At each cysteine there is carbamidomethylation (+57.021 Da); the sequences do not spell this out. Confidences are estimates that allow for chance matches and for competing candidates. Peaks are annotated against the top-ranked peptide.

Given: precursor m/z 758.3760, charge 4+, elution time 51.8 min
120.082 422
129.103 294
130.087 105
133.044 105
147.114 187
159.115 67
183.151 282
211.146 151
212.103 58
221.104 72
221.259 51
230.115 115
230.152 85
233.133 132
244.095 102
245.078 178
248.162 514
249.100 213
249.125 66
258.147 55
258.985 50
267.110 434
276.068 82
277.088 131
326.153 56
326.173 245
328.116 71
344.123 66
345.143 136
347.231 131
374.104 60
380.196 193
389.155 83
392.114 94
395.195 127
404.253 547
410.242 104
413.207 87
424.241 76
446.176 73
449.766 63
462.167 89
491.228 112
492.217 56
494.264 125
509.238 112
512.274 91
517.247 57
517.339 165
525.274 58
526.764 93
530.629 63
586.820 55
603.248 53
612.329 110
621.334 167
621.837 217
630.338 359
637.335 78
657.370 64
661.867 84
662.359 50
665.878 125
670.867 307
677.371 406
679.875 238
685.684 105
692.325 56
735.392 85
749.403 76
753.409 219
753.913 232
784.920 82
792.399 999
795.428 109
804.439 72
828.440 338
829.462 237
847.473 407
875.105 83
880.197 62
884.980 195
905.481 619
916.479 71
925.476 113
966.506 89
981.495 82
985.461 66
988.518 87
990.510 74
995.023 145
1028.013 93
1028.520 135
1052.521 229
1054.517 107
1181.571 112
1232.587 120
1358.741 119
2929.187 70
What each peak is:
m/z 792.399: y_7
m/z 905.481: y_8
m/z 404.253: y_4
m/z 248.162: y_2
m/z 267.110: b_2
m/z 120.082: imm(F)
m/z 847.473: b_7
m/z 677.371: y_6
m/z 630.338: b_11^2
m/z 670.867: b_12-H2O^2
m/z 129.103: y_1-H2O
m/z 183.151: int(PI-CO)
m/z 326.173: int(PID)
m/z 679.875: b_12^2
m/z 829.462: b_7-H2O
m/z 753.913: b_13^2 isotope
m/z 1052.521: y_9
m/z 753.409: b_13^2
m/z 621.837: b_11-H2O^2 isotope
m/z 249.100: b_2-H2O
m/z 380.196: b_3
m/z 147.114: y_1
m/z 245.078: int(DE)
m/z 621.334: b_11-H2O^2
m/z 517.339: y_5
m/z 211.146: int(PI)
m/z 345.143: int(TQD)
m/z 277.088: int(EM[+15.9949])
m/z 347.231: y_3
m/z 1232.587: y_11-CH4SO
m/z 1358.741: b_12
m/z 230.115: int(TQ)
m/z 925.476: b_16^2
m/z 509.238: b_4
m/z 1181.571: y_10
m/z 491.228: b_4-H2O
m/z 795.428: b_14-NH3^2
m/z 1054.517: b_18-H2O^2
m/z 130.087: y_1-NH3
m/z 133.044: imm(C(cam))
m/z 244.095: int(QD)
m/z 392.114: int(DEM[+15.9949])
m/z 526.764: y_9^2
m/z 512.274: int(PIDSV)
m/z 988.518: y_9-CH4SO
m/z 413.207: int(PIDS)
m/z 230.152: y_2-H2O
m/z 389.155: int(IDC)
m/z 981.495: b_17-NH3^2
m/z 276.068: int(DC)
m/z 637.335: b_5
m/z 424.241: b_7^2
m/z 446.176: int(DCIG)
m/z 916.479: b_16-H2O^2
m/z 249.125: int(FT)
m/z 374.104: int(DEM[+15.9949]-H2O)
m/z 212.103: int(TQ-H2O)
m/z 586.820: b_10^2
m/z 258.147: int(EK)
Call: EHLEKPIPIDSVFTQDEM[+15.9949]IDCIGVTK (prob. 0.99)
PTMs: oxidation on M18 | Chemical formula: C132H212N32O45S2 | Calculated monoisotopic mass: 3029.4726 Da | Share of listed intensity explained: 76% | Bond coverage: 19 of 25 | Protein match: 60S ribosomal protein L3 (LOC113506956, A0A7E5WYP5) | Position in protein: 199-224 | Neutral mass: 3029.475 Da | Order taken from the database: E1-H2, P6-I7, P8-D10, T14-D16

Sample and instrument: The sample was sourced from Trichoplusia ni. Recorded for this sample: strain: High Five cells; material: purified recombinant human UBR4/KCMF1/CALM1 complex with copurified insect proteins; extract: HisTrap affinity and size-exclusion purification. Digestion: trypsin. For these measurements the instrument was Orbitrap Exploris 480 and fragmentation was done by HCD.